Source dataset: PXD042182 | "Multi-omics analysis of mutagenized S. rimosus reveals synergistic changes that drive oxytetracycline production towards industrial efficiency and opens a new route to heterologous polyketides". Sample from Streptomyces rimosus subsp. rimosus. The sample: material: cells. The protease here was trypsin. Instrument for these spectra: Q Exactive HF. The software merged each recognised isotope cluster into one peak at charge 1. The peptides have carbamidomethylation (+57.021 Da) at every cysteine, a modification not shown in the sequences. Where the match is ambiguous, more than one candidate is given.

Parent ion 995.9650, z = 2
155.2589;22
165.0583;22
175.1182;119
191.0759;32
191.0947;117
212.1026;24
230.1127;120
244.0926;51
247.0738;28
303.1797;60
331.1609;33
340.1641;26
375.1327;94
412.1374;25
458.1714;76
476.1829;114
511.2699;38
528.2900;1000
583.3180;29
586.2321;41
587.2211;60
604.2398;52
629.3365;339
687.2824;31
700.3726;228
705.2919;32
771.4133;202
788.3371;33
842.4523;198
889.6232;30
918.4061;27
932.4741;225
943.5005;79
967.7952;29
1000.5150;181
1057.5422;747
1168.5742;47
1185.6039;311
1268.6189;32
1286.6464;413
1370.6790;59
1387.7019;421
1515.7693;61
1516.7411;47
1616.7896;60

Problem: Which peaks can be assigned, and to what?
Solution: y1 +R (175.1182); y2 +Q (303.1797); y5 +PGA (528.2900); y6 +T (629.3365); y7 +A (700.3726); y8 +A (771.4133); y9 +A (842.4523); y10 +T (943.5005); y11 +G (1000.5150); y12 +G (1057.5422); y13 +Q (1185.6039); y14 +T (1286.6464); y15 +T (1387.7019); y16 +Q (1515.7693); y17 +T (1616.7896); b2 +MD (247.0738); b3 +Q (375.1327); b4 +T (476.1829); b5 +Q (604.2398); b6 +T (705.2919); y5-NH3 (511.2699); y13-NH3 (1168.5742); y14-H2O (1268.6189); y15-NH3 (1370.6790); b4-H2O (458.1714); b5-H2O (586.2321); b5-NH3 (587.2211); b6-H2O (687.2824); b7-H2O (788.3371); internal QT-H2O (212.1026); internal QT (230.1127); internal DQ (244.0926); internal TQT (331.1609)

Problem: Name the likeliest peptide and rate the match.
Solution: MDQTQTTQGGTAAATPGAQR
Certainty: almost certain, 99%